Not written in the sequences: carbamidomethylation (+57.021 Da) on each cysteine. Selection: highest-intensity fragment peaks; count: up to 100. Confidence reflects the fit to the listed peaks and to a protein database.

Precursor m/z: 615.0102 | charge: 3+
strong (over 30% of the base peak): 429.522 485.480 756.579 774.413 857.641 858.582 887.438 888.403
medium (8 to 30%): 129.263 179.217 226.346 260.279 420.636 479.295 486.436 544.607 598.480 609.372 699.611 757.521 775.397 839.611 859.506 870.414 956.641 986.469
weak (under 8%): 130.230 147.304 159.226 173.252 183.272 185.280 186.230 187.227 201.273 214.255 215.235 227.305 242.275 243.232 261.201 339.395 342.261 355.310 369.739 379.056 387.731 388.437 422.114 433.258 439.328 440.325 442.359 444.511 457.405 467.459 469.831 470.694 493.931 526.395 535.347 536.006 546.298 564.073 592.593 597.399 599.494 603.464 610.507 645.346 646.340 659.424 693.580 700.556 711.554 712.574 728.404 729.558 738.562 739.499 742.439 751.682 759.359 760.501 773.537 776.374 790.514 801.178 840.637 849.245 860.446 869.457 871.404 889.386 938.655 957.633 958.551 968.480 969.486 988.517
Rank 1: KNVDSDDLVTGTLPKLK
Probability: 60%
Also possible: something else (40%)
Precursor neutral mass: 1842.009 Da
Annotated peaks: {"535.347": "y10++", "986.469": "b9", "968.480": "b9-H2O"}

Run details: The sample: run type: standard. The method of fragmentation was HCD. No biological sample was used; the peptides were synthesised.